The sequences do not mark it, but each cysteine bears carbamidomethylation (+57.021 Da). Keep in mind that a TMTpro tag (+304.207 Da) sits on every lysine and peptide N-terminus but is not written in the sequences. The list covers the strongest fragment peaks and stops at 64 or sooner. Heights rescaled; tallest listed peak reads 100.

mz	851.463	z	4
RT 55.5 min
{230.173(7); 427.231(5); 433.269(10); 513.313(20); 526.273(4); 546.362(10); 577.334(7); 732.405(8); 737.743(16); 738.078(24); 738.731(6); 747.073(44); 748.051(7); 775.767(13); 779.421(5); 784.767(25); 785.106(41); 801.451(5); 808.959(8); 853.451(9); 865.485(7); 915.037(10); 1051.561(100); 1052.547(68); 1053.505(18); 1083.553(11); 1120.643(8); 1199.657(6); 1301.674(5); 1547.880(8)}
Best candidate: QLPSAGPDKNLVTGDHIPTPQDLPQR
Confidence in the match: 0.90
Also possible: nothing close
Modified residues: only the fixed ones; Elemental formula: C137[13C]14H246N38[15N]4O46; Backbone bonds with an ion: 10 of 25; Residues whose order the peaks leave open: P3-N10, T13-D15, P18-T19, P20-D22, L23-R26
Annotation:
427.231,y7++
433.269,b1+
513.313,y4+
526.273,y9++
546.362,b2+
747.073,b16+++
784.767,b17+++
785.106,b17+++ isotope
808.959,b10++
853.451,y7+
865.485,b11++
915.037,b12++
1051.561,y9+
1052.547,b8-H2O+
1301.674,y11+

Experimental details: The study's record names Homo sapiens and Bos taurus. Recorded for this sample: strain: Expi293; material: cell line tryptic peptides; treatment: Tris quench. Digestion: trypsin. The peptide ions were fragmented by HCD; the mass spectrometer was Orbitrap Ascend.